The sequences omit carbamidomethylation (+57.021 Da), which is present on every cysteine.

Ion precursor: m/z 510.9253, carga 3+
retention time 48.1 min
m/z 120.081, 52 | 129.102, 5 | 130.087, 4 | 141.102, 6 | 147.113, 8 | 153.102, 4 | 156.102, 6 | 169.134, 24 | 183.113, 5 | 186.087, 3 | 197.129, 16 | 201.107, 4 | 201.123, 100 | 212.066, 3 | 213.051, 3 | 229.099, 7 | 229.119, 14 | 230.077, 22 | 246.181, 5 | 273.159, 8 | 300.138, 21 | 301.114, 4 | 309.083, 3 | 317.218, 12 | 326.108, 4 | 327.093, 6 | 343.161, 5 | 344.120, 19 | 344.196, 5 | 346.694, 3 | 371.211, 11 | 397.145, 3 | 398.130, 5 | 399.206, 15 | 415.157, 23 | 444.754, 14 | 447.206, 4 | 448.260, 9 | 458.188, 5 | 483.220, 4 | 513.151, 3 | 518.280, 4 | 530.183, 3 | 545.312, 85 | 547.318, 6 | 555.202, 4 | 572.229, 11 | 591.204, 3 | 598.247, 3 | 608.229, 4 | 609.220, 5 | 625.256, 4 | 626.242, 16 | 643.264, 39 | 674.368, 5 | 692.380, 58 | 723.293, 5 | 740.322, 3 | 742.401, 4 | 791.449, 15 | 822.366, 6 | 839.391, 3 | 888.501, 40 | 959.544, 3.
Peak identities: 147.113 [y1], 246.181 [y2], 317.218 [y3], 448.260 [y4], 545.312 [y5], 273.159 [y5^2], 692.380 [y6], 346.694 [y6^2], 791.449 [y7], 888.501 [y8], 444.754 [y8^2], 959.544 [y9], 229.119 [b2], 343.161 [b3], 458.188 [b4], 572.229 [b5], 643.264 [b6], 740.322 [b7], 839.391 [b8], 129.102 [y1-H2O], 130.087 [y1-NH3], 555.202 [b5-NH3], 625.256 [b6-H2O], 626.242 [b6-NH3], 723.293 [b7-NH3], 822.366 [b8-NH3], 201.123 [a2], 169.134 [internal PV-CO], 186.087 [internal NA], 197.129 [internal PV], 201.107 [internal PM-CO], 229.099 [internal PM], 230.077 [internal ND], 300.138 [internal PMA], 301.114 [internal DNA], 344.120 [internal NDN], 344.196 [internal PVF], 399.206 [internal PMAV], 415.157 [internal NDNA], 447.206 [internal FPMA], 120.081 [imm F]
Candidate sequences:
1. DINDNAPVFPMAVK - very high
Formula: C68H107N17O21S
Monoisotopic mass: 1529.7548 Da
Precursor error: -0.5 ppm
Protein match: Protocadherin alpha-3 (PCDHA3, Q9Y5H8)
Protein's organism: Homo sapiens
Neutral mass: 1529.754 Da

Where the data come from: Sample from Homo sapiens. Enzyme used for proteolysis: trypsin. Fragment ions were generated by HCD.